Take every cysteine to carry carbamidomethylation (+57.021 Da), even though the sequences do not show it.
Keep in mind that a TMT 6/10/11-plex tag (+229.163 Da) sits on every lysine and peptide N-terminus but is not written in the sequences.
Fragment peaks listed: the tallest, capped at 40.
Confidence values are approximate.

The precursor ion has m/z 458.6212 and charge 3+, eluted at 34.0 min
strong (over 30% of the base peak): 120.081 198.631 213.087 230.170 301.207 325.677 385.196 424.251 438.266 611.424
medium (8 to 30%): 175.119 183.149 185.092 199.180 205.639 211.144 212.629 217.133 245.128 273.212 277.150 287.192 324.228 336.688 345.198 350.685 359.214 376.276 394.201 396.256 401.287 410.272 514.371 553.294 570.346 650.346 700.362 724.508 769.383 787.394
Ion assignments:
175.119  y1 +R
401.287  y3 +LI
514.371  y4 +I
611.424  y5 +P
724.508  y6 +L
301.207  b1 +A
438.266  b2 +H
650.346  b4 +PD
325.677  b4++
273.212  a1
410.272  a2
324.228  internal LPI
230.170  tag ion
Matches:
1. AHPDLPILIR | near certain
PTMs: only the fixed ones
Elemental formula: C61[13C]4H109N16[15N]O15
Calculated mass: 1372.8394 Da
Explained intensity: 46%
Protein: NADH dehydrogenase [ubiquinone] 1 alpha subcomplex subunit 2 (Ndufa2, D3ZS58)
Position in protein: 46-55
Order taken from the database: P3-D4

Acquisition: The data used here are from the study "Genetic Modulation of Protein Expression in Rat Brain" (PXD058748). Species sampled: Rattus norvegicus. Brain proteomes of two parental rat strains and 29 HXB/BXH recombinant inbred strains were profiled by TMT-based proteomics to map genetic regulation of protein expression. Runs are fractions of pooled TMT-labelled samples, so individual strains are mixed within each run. Sample conditions: material: whole brain. Protein cleavage by trypsin. How were the spectra acquired? On Orbitrap Fusion, using HCD.